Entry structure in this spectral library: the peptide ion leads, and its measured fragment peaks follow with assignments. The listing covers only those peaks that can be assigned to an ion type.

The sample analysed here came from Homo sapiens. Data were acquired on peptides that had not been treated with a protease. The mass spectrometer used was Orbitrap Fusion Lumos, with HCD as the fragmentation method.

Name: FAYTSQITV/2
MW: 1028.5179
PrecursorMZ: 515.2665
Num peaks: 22
118.086 24 y(1)
120.081 58 imm F
136.076 36 imm Y
187.144 7 int. IT-CO
191.118 40 a(2)
201.123 20 y(2)-H2O
215.139 14 int. IT
216.098 9 int. SQ
219.114 32 b(2)
219.134 100 y(2)
265.118 9 int. YT
317.145 10 int. TSQ
382.177 7 b(3)
430.230 10 int. TSQI
465.214 8 b(4)-H2O
480.209 7 int. YTSQ
483.223 14 b(4)
552.244 12 b(5)-H2O
680.303 19 b(6)-H2O
698.312 22 b(6)
793.399 10 b(7)-H2O
811.401 7 b(7)
ID confidence: near certain, 99%